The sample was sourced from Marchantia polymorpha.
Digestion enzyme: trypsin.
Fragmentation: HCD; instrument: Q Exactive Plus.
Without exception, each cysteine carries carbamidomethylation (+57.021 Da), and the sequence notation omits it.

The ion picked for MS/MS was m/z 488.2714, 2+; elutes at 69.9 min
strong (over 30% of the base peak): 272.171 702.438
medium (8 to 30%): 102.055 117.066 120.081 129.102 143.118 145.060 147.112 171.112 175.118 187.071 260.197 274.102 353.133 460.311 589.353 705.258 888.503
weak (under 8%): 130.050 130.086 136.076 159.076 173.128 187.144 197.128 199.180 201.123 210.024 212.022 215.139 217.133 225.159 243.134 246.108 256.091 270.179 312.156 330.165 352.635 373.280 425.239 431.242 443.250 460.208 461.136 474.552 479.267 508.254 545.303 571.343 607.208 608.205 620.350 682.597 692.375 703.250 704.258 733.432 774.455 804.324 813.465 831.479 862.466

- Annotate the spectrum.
  147.112  y1 +K
260.197  y2 +L
373.280  y3 +L
460.311  y4 +S
589.353  y5 +E
702.438  y6 +L
831.479  y7 +E
888.503  y8 +G
145.060  b2 +SG
274.102  b3 +E
129.102  y1-H2O
130.086  y1-NH3
571.343  y5-H2O
813.465  y7-H2O
256.091  b3-H2O
117.066  a2
246.108  a3
479.267  p-H2O^2
312.156  int(LES-H2O)
330.165  int(LES)
443.250  int(LESL)
102.055  imm E

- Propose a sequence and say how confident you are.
  SGELESLLK (prob. 99%)

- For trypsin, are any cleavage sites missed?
  No missed sites.

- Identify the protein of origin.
  Glutaredoxin domain-containing protein (AXG93_4421s1220, A0A176WHB4), residues 171 to 179 (other genes whose proteins hold it: 1).